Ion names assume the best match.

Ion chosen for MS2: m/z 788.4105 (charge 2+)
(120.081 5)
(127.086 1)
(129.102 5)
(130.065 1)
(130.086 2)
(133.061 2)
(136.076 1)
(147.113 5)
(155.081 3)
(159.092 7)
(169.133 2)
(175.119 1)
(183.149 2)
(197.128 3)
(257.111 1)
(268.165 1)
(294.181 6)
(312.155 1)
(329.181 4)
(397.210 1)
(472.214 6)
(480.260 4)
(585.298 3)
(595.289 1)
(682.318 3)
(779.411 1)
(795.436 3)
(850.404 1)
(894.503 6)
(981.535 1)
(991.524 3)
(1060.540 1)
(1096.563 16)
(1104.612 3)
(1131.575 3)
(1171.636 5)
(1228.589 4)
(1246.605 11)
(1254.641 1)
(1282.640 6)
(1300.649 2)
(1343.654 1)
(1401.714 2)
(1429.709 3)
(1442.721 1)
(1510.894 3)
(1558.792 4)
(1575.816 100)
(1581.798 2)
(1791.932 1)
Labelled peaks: 120.081: imm(F); 129.102: y1-H2O; 130.086: y1-NH3; 147.113: y1; 159.092: imm(W); 294.181: y2; 472.214: b4; 480.260: y3; 585.298: b5; 595.289: y4; 682.318: y5; 779.411: parent-H2O^2; 795.436: b7; 894.503: b8; 981.535: b9; 991.524: y8; 1096.563: b10; 1104.612: y9; 1254.641: a11; 1282.640: b11; 1401.714: y12-H2O; 1429.709: b12; 1575.816: parent
Rank 1: RAEDIPLVSDWFK - almost certain, 99%
PTMs: none; Molecular formula: C73H110N18O21; Calculated monoisotopic mass: 1574.8093 Da; Precursor error: -1.8 ppm; Backbone bonds with an ion: 8 of 12; Measured neutral mass: 1574.806 Da; Stretches of unproven order: R1-D4, P6-L7

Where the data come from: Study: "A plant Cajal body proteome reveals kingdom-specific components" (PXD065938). Taxon: Nicotiana benthamiana. Sample details: material: leaf nuclear fractions and isolated Cajal bodies; extract: fluorescence-activated sorted nuclei and particles, crosslink reversed; method: label-free, Orbitrap Exploris 480, top20 HCD; pooled peak list. Digestion of the proteins employed trypsin. Note that fragments of known charge are reported as if singly charged.